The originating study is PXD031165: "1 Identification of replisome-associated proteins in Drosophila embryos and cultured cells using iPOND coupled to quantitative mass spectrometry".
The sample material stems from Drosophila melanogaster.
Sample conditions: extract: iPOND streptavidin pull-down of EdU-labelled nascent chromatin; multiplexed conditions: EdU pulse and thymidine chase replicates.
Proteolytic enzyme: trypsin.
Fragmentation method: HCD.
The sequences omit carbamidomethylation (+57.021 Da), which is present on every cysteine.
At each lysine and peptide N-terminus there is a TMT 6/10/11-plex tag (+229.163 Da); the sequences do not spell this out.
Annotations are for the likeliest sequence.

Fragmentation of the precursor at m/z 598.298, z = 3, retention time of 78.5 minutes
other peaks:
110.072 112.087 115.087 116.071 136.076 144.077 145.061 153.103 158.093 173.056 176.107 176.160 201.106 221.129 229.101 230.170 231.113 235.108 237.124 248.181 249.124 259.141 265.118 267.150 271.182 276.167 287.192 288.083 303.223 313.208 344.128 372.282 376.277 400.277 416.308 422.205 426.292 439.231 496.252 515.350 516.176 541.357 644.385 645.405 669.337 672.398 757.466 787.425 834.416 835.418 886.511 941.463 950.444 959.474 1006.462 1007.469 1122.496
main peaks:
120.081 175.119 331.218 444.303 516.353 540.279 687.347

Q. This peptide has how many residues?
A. 13 residues in total.

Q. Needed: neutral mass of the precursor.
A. Subtract 1.00728 from the m/z and multiply the result by 3: 1791.872 Da.

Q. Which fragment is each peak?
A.
112.087 immonium R-NH3
120.081 immonium F
136.076 immonium Y
145.061 DG-CO internal
158.093 y(1)-NH3
173.056 DG internal
175.119 y(1)
201.106 PM-CO internal
221.129 FT-CO internal
229.101 PM internal
230.170 tag ion
231.113 FT-H2O internal
237.124 TY-CO internal
249.124 FT internal
259.141 y(2)-NH3
265.118 TY internal
276.167 y(2)
288.083 DGD internal
303.223 a(1)
331.218 b(1)
344.128 PMD internal
416.308 a(2)
422.205 y(3)-NH3
426.292 b(2)-H2O
439.231 y(3)
444.303 b(2)
516.176 PMDGD internal
540.279 y(4)
541.357 b(3)
669.337 y(5)-H2O
672.398 b(4)
687.347 y(5)
787.425 b(5)
834.416 y(6)
835.418 y(6) iso1
941.463 b(7)-H2O
959.474 b(7)
1006.462 y(8)

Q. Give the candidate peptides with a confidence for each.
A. TIPMDGDFFTYTR (confidence 99%)

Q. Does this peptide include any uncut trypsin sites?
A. None.